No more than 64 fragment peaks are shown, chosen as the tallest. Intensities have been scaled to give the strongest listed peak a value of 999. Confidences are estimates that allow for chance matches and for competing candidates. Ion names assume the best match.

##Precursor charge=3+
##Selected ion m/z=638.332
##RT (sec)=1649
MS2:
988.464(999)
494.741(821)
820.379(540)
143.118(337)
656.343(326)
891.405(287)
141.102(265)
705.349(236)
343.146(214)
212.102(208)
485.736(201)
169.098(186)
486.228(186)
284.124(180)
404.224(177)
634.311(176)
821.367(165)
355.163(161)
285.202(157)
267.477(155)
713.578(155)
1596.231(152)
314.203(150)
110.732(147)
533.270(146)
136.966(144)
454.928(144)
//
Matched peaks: 404.224 -> y3 +TQR, 533.270 -> y4 +E, 634.311 -> y5 +T, 705.349 -> y6 +A, 820.379 -> y7 +D, 891.405 -> y8 +A, 988.464 -> y9 +P, 494.741 -> y9^2, 485.736 -> y9-H2O^2, 486.228 -> y9-NH3^2, 143.118 -> a2, 141.102 -> int(PA-CO), 169.098 -> int(PA), 212.102 -> int(PN), 284.124 -> int(PAD), 355.163 -> int(PADA), 656.343 -> int(PNMTVL)
Sequence: AVPNMTVLVPADATETQR [0.90]
Modified residues: none | Elemental formula: C81H137N23O28S | Calculated monoisotopic mass: 1911.9724 Da | Matched intensity: 77% | Bond coverage: 7 of 17 | Organism: Eubacterium maltosivorans

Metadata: Species of origin: Eubacterium maltosivorans. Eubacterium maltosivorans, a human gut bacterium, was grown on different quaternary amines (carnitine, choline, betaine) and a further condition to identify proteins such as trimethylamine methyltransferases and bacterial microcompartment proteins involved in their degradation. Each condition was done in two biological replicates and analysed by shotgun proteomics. Sample details: material: cells; medium: basal medium with 2.5 g/L peptone and 2.5 g/L yeast extract; time: late exponential phase. The digest was prepared with trypsin. Acquisition: HCD on Orbitrap Exploris 480.